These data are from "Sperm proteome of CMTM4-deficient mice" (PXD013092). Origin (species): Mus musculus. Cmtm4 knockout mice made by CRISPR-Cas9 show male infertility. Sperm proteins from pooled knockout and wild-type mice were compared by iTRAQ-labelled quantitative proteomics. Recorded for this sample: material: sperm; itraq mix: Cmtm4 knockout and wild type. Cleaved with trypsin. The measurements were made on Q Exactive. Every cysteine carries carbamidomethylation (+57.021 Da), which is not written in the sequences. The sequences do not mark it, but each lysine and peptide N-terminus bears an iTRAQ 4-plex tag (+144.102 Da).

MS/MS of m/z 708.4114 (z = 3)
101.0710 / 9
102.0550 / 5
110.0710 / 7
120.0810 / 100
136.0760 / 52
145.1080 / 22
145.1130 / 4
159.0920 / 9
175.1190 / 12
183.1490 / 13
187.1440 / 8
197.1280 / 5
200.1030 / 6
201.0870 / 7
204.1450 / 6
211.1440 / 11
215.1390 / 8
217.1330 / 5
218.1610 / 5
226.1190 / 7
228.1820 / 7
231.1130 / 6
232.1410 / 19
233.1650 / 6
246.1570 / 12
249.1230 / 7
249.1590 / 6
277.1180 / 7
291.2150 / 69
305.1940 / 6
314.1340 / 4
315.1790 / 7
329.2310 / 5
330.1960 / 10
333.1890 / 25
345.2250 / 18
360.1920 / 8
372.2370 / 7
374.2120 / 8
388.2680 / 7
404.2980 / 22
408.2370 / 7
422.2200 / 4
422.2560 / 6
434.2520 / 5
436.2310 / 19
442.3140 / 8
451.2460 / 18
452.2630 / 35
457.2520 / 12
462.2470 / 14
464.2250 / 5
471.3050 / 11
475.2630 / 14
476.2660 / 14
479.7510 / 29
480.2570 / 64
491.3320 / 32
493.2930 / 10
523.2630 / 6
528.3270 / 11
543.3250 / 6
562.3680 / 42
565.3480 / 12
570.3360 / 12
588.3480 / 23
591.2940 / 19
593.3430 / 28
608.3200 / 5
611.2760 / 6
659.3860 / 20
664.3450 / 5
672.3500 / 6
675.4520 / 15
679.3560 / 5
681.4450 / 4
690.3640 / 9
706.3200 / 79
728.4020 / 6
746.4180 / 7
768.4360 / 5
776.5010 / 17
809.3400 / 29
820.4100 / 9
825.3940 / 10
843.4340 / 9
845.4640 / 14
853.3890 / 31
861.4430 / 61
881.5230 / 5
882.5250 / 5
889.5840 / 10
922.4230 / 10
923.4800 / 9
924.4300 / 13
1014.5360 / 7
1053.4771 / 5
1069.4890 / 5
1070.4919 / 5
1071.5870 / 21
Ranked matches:
1. ASATLASDPLYLTLASLK, 0.99
Formula: C91[13C]6H163N21[15N]2O29
Theoretical neutral mass: 2122.2129 Da
Error: -0.3 ppm
Matched intensity: 32%
Species: Mus musculus
Order not shown by the fragments: A1-A3, P9-L10
Matched peaks: imm. Y = 136.0760; whole tag = 145.1080; y1 = 291.2150; b3 = 374.2120; y2 = 404.2980; b4-H2O = 457.2520; b4 = 475.2630; y3 = 491.3320; y4 = 562.3680; b5-H2O = 570.3360; b5 = 588.3480; b6 = 659.3860; y5 = 675.4520; b7-H2O = 728.4020; b7 = 746.4180; y13 2+ = 768.4360; y6 = 776.5010; b8-H2O = 843.4340; b8 = 861.4430; y7 = 889.5840; b10 = 1071.5870